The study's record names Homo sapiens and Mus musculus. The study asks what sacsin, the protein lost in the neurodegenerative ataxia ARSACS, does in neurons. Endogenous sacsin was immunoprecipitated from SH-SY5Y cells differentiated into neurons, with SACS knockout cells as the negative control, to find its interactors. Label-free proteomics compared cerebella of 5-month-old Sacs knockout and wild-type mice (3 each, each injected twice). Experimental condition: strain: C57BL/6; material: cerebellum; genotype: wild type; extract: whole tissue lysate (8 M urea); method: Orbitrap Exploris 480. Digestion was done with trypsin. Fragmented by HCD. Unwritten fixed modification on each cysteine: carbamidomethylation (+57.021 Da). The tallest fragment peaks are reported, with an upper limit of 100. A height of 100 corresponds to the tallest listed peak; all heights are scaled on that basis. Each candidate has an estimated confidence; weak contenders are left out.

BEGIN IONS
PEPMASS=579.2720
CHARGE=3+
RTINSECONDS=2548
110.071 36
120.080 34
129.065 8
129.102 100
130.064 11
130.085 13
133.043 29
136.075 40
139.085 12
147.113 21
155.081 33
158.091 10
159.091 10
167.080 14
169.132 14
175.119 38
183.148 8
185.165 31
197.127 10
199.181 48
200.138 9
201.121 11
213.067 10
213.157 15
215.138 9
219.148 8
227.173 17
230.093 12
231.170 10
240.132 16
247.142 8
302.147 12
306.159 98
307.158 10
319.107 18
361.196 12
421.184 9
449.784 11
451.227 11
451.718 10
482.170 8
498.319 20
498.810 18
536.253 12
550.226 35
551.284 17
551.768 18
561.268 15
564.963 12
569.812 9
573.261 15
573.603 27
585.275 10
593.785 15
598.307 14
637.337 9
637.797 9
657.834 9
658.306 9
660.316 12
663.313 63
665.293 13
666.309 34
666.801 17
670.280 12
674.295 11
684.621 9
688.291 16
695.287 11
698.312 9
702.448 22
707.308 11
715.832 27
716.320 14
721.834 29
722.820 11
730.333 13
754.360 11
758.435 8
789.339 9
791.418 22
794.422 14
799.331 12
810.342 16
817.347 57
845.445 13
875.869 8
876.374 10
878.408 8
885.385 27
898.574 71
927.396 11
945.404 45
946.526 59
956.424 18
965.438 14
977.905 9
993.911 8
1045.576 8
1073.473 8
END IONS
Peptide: EERSWEQKLEDMR
Est. probability: 0.99
Not ruled out: nothing close
Molecular formula: C72H114N22O26S
Monoisotopic mass: 1734.7995 Da
Protein: Hsp90 co-chaperone Cdc37 (Cdc37, Q61081)
Residues: 95-107
Taxon: Mus musculus
Observed mass: 1734.794 Da
Order not fixed by the main ion series: E1-E6
Labelled peaks:
| m/z | ion |
|---|---|
| 175.119 | y1+ |
| 306.159 | y2+ |
| 421.184 | y3+ |
| 550.226 | y4+ |
| 663.313 | y5+ |
| 791.418 | y6+ |
| 817.347 | b6+ |
| 945.404 | b7+ |
| 715.832 | b11++ |
| 158.091 | y1-NH3+ |
| 451.227 | y7-H2O++ |
| 451.718 | y7-NH3++ |
| 799.331 | b6-H2O+ |
| 927.396 | b7-H2O+ |
| 585.275 | b9-NH3++ |
| 707.308 | b11-NH3++ |
| 573.261 | parent-H2O+++ |
| 573.603 | parent-NH3+++ |
| 159.091 | W immonium |